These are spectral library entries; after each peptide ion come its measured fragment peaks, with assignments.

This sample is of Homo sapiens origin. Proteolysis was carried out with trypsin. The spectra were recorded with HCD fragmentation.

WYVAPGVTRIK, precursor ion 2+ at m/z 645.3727
110.072 2
120.081 3
129.102 5 y1-H2O
130.065 5
130.086 3 y1-NH3
132.081 2
136.076 5 imm Y
147.113 6 y1
156.081 3
157.134 2
158.060 2
159.092 22 imm W
170.060 4
171.113 2 internal-VA
179.082 2
184.112 2
185.129 2
187.087 2
199.181 2
235.144 3 internal-YV-CO
248.107 2
250.123 6
254.151 1 internal-PGV
258.124 2
260.107 4
263.139 4 internal-YV
277.134 4
305.129 18
322.155 64 a2
333.124 7
334.177 5 internal-YVA
350.150 63 b2
357.193 2
385.748 19 y7++
404.197 4
421.185 2
421.268 5 y8++
432.193 4
449.219 27 b3
456.275 1
470.800 3 y9++
492.256 3
503.230 3
511.301 2 internal-PGVTR
517.347 4 y4
520.256 6 b4
552.334 3 y10++
616.417 2 y5
635.825 5
636.857 8 p-NH3++
642.394 6
673.436 6 y6
713.432 3
752.479 2 y7-H2O
753.466 3 y7-NH3
770.489 100 y7
812.500 2
824.503 2 y8-NH3
841.526 50 y8
854.930 2
940.594 47 y9
993.430 2
1103.659 8 y10
1106.517 2
Probability correct: 0.99

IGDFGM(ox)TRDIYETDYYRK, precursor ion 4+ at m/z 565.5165
102.055 23 imm E
110.072 5
119.049 7
120.081 100 imm F
122.081 7
127.050 7
129.102 18 y1-H2O
130.086 7 y1-NH3
136.076 78 imm Y
143.118 15 a2
147.113 20 y1
158.279 4
169.134 9
171.112 17 b2
182.081 16
184.122 4
197.129 4
201.124 7
215.138 9
233.132 54
235.108 25
260.197 9
261.126 9
315.174 9 y4++
340.186 4
348.155 6
405.208 9
423.208 7 y6++
443.221 4
443.619 5
449.254 6 y3-NH3
466.276 7 y3
468.277 5
486.294 45
501.246 7
529.815 5
534.219 5
534.800 16
616.261 5
629.342 31 y4
637.640 6
658.970 6
667.020 5
694.657 7
716.327 9
716.648 7
744.363 23 y5
781.351 5
812.388 8
828.401 6 y6-NH3
845.409 37 y6
872.475 60
872.906 7
881.917 16 y14-CH4SO++
882.418 34 y14-CH4SO++ isotope
904.920 15 y14-H2O++
913.914 26 y14++
955.946 7
974.450 27 y7
1009.429 17 b9
1138.496 6
1172.486 7
1703.503 5
Probability correct: 0.99

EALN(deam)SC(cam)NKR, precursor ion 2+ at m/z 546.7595
84.045 4 imm E-H2O
84.081 8 imm K-NH3
86.097 95 imm L/I
102.055 7 a1
110.072 4
112.088 3 imm R-NH3
129.102 12
147.113 5
155.081 11
157.134 6
158.093 2 y1-NH3
173.092 37 a2
175.073 2
175.119 24 y1
183.077 19 b2-H2O
184.393 5
184.414 12
186.088 5
201.087 69 b2
229.120 4 internal-LN(deam)
248.160 9
262.141 1
268.166 7
288.122 1
289.148 3 y4++
296.161 7 b3-H2O
299.171 5
303.214 6 y2
305.148 1
314.173 3 b3
316.154 2 internal-LN(deam)S
332.664 36 y5++
357.217 3
360.245 2
361.248 4
365.184 4
372.658 6
375.224 4
381.174 3 y6-H2O++
381.662 8 y6-NH3++
390.177 48 y6++
400.226 4
417.254 9 y3
429.201 3 b4
432.254 1
437.716 4 y7-H2O++
438.211 3 y7-NH3++
446.720 28 y7++
482.240 8 y8++
485.309 2
503.321 21
528.324 2
528.754 4
529.312 8
530.296 3
537.755 29 p-H2O++
577.286 15 y4
647.298 2 y5-NH3
664.321 46 y5
744.307 1
761.346 5
762.321 9 y6-NH3
779.348 100 y6
892.431 21 y7
Probability correct: 0.99

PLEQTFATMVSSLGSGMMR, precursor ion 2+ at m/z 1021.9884
147.113 18
168.066 10
169.134 11
175.120 29 y1
183.149 61 a2
184.546 17
184.567 15
186.090 16
197.129 11
201.124 16 internal-SL
204.087 16
211.144 59 b2
212.104 10
228.135 10
240.098 13 internal-EQ-H2O
258.109 13 internal-EQ
340.188 58 b3
341.146 13
357.216 15
401.139 13
468.246 50 b4
513.350 21
551.282 27 b5-H2O
569.295 19 b5
638.273 31 y6
639.382 14
698.353 18 b6-H2O
716.362 14 b6
751.360 16 y7
787.398 14 b7
831.450 23
832.470 15
838.388 24 y8
839.411 11
870.442 17 b8-H2O
887.504 14
888.448 14 b8
925.424 86 y9
927.440 12
944.517 19
1001.483 15 b9-H2O
1002.503 10
1012.994 11 p-H2O++
1013.489 16 p-H2O++ isotope
1024.494 65 y10
1103.619 13
1155.535 58 y11
1188.658 10
1231.657 15
1232.643 13
1246.681 11
1256.583 99 y12
1289.707 14
1309.617 11 y13-H2O
1327.622 100 y13
1332.740 15
1333.223 17
1413.740 30
1474.692 72 y14
1575.737 50 y15
1703.810 21
1704.783 18
1705.808 11
1832.836 17 y17
Probability correct: 0.99

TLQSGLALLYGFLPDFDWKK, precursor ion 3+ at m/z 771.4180
120.082 17 imm F
129.103 4 y1-H2O
136.076 13 imm Y
142.123 3
143.119 8
159.093 4 imm W
185.130 3 internal-LA
187.145 100 a2
198.088 3 internal-QS-H2O
199.072 3
213.088 5 internal-PD
215.140 17 b2
216.098 5 internal-QS
242.151 7 internal-LQ
249.161 3
253.192 3
258.146 7 internal-SGL
275.209 3 y2
298.157 5
298.213 4 internal-LAL
311.172 7 internal-LQS-H2O
315.182 4 internal-WK
329.184 8 internal-LQS
341.182 8
355.234 4 internal-GLAL
368.158 4
369.179 9
397.246 3
424.259 5
439.234 3
440.216 14
442.270 8
461.289 15 y3
468.237 6 y7++
475.185 13 internal-PDFD
525.306 4
527.357 3
537.341 3
552.320 4
553.302 8
555.357 4
576.319 5 y4
633.267 6
661.263 10 internal-PDFDW
665.401 6
666.388 5
723.385 14 y5
766.443 3 b8-H2O
789.362 7 internal-PDFDWK
838.416 3 y6
885.499 4
886.487 4
903.476 3
917.454 3 y7-H2O
935.467 48 y7
1032.553 3
1041.546 3
1048.546 11 y8
1195.616 4 y9
1196.632 4
1252.642 18 y10
1254.660 5
1415.702 12 y11
1528.790 5 y12
Probability correct: 0.99